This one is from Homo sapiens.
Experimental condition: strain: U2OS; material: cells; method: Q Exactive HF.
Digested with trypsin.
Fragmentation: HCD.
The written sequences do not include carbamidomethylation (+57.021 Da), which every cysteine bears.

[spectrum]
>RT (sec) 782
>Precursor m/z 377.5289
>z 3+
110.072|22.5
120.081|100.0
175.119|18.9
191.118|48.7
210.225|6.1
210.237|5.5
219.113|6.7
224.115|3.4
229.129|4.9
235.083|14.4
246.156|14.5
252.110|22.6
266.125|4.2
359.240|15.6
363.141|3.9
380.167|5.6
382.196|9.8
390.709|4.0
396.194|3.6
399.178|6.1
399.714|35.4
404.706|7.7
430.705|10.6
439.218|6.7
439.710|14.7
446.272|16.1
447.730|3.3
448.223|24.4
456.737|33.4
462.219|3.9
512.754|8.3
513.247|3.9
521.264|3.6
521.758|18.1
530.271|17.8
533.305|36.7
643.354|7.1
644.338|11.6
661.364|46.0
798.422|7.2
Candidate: AFNHQSSLAR
Conf.: 99%
Molecular formula: C48H75N17O15
Mass error: +1.8 ppm
Intensity explained: 84%
Source protein: Zinc finger protein 808 (ZNF808, Q8N4W9)
Position in protein: 407-416
Species: Homo sapiens
Observed mass: 1129.565 Da
Residues whose order the peaks leave open: none
Explained peaks: 110.072 Imm-H, 120.081 Imm-F, 175.119 y1, 191.118 a2, 219.113 b2, 224.115 internal NH-CO, 229.129 y2-NH3, 246.156 y2, 252.110 internal NH, 266.125 internal HQ, 359.240 y3, 380.167 internal NHQ, 390.709 y7-H2O(2+), 399.178 internal FNH, 399.714 y7(2+), 446.272 y4, 447.730 y8-H2O(2+), 448.223 y8-NH3(2+), 456.737 y8(2+), 521.264 y9-H2O(2+), 521.758 y9-NH3(2+), 530.271 y9(2+), 533.305 y5, 643.354 y6-H2O, 644.338 y6-NH3, 661.364 y6, 798.422 y7